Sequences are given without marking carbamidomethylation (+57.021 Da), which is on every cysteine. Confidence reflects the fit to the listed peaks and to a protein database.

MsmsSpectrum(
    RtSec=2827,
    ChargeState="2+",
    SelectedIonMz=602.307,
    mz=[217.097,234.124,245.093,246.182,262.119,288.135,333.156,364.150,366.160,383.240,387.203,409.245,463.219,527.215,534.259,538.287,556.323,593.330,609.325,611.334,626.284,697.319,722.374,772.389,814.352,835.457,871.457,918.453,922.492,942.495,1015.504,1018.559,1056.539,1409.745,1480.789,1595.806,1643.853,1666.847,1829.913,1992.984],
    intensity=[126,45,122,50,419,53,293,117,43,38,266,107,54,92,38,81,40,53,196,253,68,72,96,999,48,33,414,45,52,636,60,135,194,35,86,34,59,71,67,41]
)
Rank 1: FNAVYAEYVK, probability 99%
Molecular formula: C58H82N12O16
Theoretical neutral mass: 1202.5972 Da
Neutral mass: 1202.599 Da
Stretches of unproven order: V9-K10
Peak labels: 234.124 a2, 245.093 b2-NH3, 246.182 y2, 262.119 b2, 333.156 b3, 364.150 internal-YAE, 409.245 y3, 463.219 internal-VYAE, 527.215 internal-YAEY, 538.287 y4, 609.325 y5, 772.389 y6, 871.457 y7, 942.495 y8, 1056.539 y9
Likely co-fragmented peptide: GEYQVIHLHPVNHAAYYPGSYPMHVK (5+, m/z 602.30): 383.240 y3, 611.334 y5, 918.453 y8, 1015.504 y9, 1595.806 b14, 1666.847 b15, 1829.913 b16, 1992.984 b17

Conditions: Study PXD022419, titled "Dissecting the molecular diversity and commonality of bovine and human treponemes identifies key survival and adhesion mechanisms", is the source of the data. Experimental condition: organism: Treponema phagedenis; material: cell pellet. For digestion, trypsin was used. MS instrument: Q Exactive.